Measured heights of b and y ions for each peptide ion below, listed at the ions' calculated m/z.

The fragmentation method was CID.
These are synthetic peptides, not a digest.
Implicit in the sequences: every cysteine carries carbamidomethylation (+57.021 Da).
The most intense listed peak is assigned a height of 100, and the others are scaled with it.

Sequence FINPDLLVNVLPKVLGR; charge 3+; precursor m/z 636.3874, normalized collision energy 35
222.650 <1> [y(4) 2+], 232.140 <1> [y(2)], 261.160 <8> [b(2)], 286.698 <1> [y(5) 2+], 335.224 <1> [y(6) 2+], 345.224 <1> [y(3)], 375.203 <9> [b(3)], 391.766 <1> [y(7) 2+], 441.300 <1> [y(8) 2+], 444.293 <1> [y(4)],
472.255 <1> [b(4)], 498.322 <1> [y(9) 2+], 547.856 <3> [y(10) 2+], 572.388 <1> [y(5)], 587.282 <1> [b(5)], 604.398 <3> [y(11) 2+], 660.940 <2> [y(12) 2+], 669.441 <2> [y(6)], 700.366 <1> [b(6)], 718.453 <2> [y(13) 2+],
766.980 <41> [y(14) 2+], 782.525 <1> [y(7)], 813.451 <1> [b(7)], 824.001 <100> [y(15) 2+], 838.511 <1> [b(15) 2+], 880.543 <2> [y(16) 2+], 881.593 <1> [y(8)], 912.519 <1> [b(8)], 995.636 <1> [y(9)], 1026.562 <1> [b(9)],
1094.704 <1> [y(10)], 1125.630 <1> [b(10)], 1207.788 <1> [y(11)], 1238.714 <1> [b(11)], 1435.900 <1> [y(13)]

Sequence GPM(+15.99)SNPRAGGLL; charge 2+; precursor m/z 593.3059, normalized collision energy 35
245.186 <3> [y(2)], 302.117 <4> [b(3)], 302.207 <4> [y(3)], 359.229 <1> [y(4)], 389.149 <4> [b(4)], 399.235 <1> [y(8) 2+], 414.195 <1> [b(8) 2+], 430.266 <2> [y(5)], 442.706 <1> [b(9) 2+], 442.751 <1> [y(9) 2+],
471.217 <2> [b(10) 2+], 503.192 <18> [b(5)], 516.269 <5> [y(10) 2+], 527.759 <43> [b(11) 2+], 564.795 <7> [y(11) 2+], 586.367 <3> [y(6)], 600.245 <1> [b(6)], 683.420 <100> [y(7)], 756.346 <5> [b(7)], 797.463 <13> [y(8)],
827.383 <3> [b(8)], 884.404 <27> [b(9)], 884.495 <27> [y(9)], 941.426 <3> [b(10)], 1031.530 <5> [y(10)], 1054.510 <2> [b(11)]

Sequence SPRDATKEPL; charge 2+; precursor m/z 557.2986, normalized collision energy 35
229.155 <71> [y(2)], 264.132 <1> [b(5) 2+], 294.174 <1> [y(5) 2+], 341.193 <2> [b(3)], 358.197 <3> [y(3)], 378.704 <2> [b(7) 2+], 443.225 <26> [b(8) 2+], 456.220 <5> [b(4)], 465.256 <2> [y(8) 2+], 486.292 <2> [y(4)],
491.751 <18> [b(9) 2+], 513.783 <2> [y(9) 2+], 527.257 <3> [b(5)], 587.340 <1> [y(5)], 628.305 <5> [b(6)], 658.377 <2> [y(6)], 756.400 <44> [b(7)], 773.404 <1> [y(7)], 885.442 <100> [b(8)], 929.505 <1> [y(8)],
982.495 <1> [b(9)], 1026.558 <1> [y(9)]

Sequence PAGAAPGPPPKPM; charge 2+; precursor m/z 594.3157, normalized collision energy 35
169.097 <1> [b(2)], 226.119 <10> [b(3)], 247.111 <29> [y(2)], 297.156 <15> [b(4)], 333.686 <1> [y(6) 2+], 362.197 <1> [y(7) 2+], 368.193 <39> [b(5)], 375.206 <1> [y(3)], 410.723 <4> [y(8) 2+], 446.241 <2> [y(9) 2+],
465.246 <3> [b(6)], 471.264 <1> [b(11) 2+], 472.259 <3> [y(4)], 510.271 <1> [y(11) 2+], 519.790 <5> [b(12) 2+], 522.267 <9> [b(7)], 545.789 <3> [y(12) 2+], 569.312 <5> [y(5)], 619.320 <4> [b(8)], 666.364 <15> [y(6)],
716.373 <5> [b(9)], 723.386 <5> [y(7)], 813.425 <1> [b(10)], 820.439 <100> [y(8)], 891.476 <16> [y(9)], 941.520 <57> [b(11)], 962.513 <2> [y(10)], 1019.534 <19> [y(11)], 1090.571 <4> [y(12)]

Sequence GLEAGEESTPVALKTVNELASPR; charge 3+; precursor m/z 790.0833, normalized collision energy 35
272.166 <2> [y(5) 2+], 272.172 <2> [y(2)], 300.155 <4> [b(3)], 359.204 <3> [y(3)], 371.193 <6> [b(4)], 393.709 <1> [y(7) 2+], 428.214 <5> [b(5)], 430.241 <4> [y(4)], 443.243 <1> [y(8) 2+], 543.325 <5> [y(5)],
557.257 <13> [b(6)], 614.356 <2> [y(11) 2+], 649.875 <6> [y(12) 2+], 672.367 <1> [y(6)], 686.299 <12> [b(7)], 699.409 <1> [y(13) 2+], 742.386 <3> [b(15) 2+], 747.936 <31> [y(14) 2+], 773.331 <7> [b(8)], 786.410 <2> [y(7)],
798.459 <11> [y(15) 2+], 841.975 <51> [y(16) 2+], 848.941 <1> [b(17) 2+], 874.379 <5> [b(9)], 885.479 <3> [y(8)], 906.497 <57> [y(17) 2+], 913.463 <1> [b(18) 2+], 970.005 <2> [b(19) 2+], 971.018 <33> [y(18) 2+], 971.432 <33> [b(10)],
986.527 <4> [y(9)], 999.529 <100> [y(19) 2+], 1005.523 <4> [b(20) 2+], 1035.047 <72> [y(20) 2+], 1070.500 <1> [b(11)], 1099.569 <12> [y(21) 2+], 1114.621 <1> [y(10)], 1141.537 <1> [b(12)], 1227.706 <1> [y(11)], 1254.621 <2> [b(13)],
1582.832 <1> [b(16)]

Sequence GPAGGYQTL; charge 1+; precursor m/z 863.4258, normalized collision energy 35
283.140 <2> [b(4)], 340.162 <10> [b(5)], 361.208 <12> [y(3)], 503.225 <55> [b(6)], 524.271 <10> [y(4)], 581.293 <2> [y(5)], 631.283 <100> [b(7)], 638.314 <18> [y(6)], 709.352 <14> [y(7)], 732.331 <71> [b(8)],
806.404 <10> [y(8)]

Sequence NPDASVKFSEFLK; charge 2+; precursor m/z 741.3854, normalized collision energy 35
212.103 <1> [b(2)], 260.197 <4> [y(2)], 327.130 <4> [b(3)], 398.167 <9> [b(4)], 407.265 <16> [y(3)], 430.219 <1> [b(8) 2+], 485.199 <6> [b(5)], 499.289 <2> [y(8) 2+], 536.308 <6> [y(4)], 538.256 <4> [b(10) 2+],
542.805 <4> [y(9) 2+], 578.324 <47> [y(10) 2+], 584.267 <8> [b(6)], 611.791 <4> [b(11) 2+], 623.340 <20> [y(5)], 635.838 <76> [y(11) 2+], 668.333 <5> [b(12) 2+], 684.364 <100> [y(12) 2+], 712.362 <7> [b(7)], 770.408 <52> [y(6)],
859.431 <9> [b(8)], 898.503 <54> [y(7)], 946.463 <4> [b(9)], 997.572 <21> [y(8)], 1075.505 <15> [b(10)], 1084.604 <43> [y(9)], 1155.641 <40> [y(10)], 1222.574 <12> [b(11)], 1270.668 <10> [y(11)], 1335.658 <16> [b(12)],
1367.721 <1> [y(12)]